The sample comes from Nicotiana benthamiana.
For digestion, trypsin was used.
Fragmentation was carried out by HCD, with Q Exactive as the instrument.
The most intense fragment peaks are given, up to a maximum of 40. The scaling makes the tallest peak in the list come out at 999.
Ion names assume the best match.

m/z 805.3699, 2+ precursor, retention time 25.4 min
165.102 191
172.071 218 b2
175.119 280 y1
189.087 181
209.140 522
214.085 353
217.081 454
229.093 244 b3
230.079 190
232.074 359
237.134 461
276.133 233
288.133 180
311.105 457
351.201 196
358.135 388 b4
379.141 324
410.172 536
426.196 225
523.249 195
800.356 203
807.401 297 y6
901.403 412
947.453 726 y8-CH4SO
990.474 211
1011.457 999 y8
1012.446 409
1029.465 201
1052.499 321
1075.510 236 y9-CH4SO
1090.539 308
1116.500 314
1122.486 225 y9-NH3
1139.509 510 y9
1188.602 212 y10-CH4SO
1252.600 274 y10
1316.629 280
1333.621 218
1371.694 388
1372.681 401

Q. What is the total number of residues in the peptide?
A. 14 amino acid residues.

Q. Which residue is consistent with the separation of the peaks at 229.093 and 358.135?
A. Taking the difference yields 129.042, in agreement with glutamate (E), residue mass 129.043.

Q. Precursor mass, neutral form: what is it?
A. 1608.725 Da = 2 × (m/z − 1.00728).

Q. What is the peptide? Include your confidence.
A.
1. NGGELQGM(ox)ENEFLR 99%
Apparently also in the isolation window: TDTDFQTYNGDGFK/2 at m/z 804.84, with b2 217.081, y3 351.201, y5 523.249, y7 800.356, y8 901.403, y9 1029.465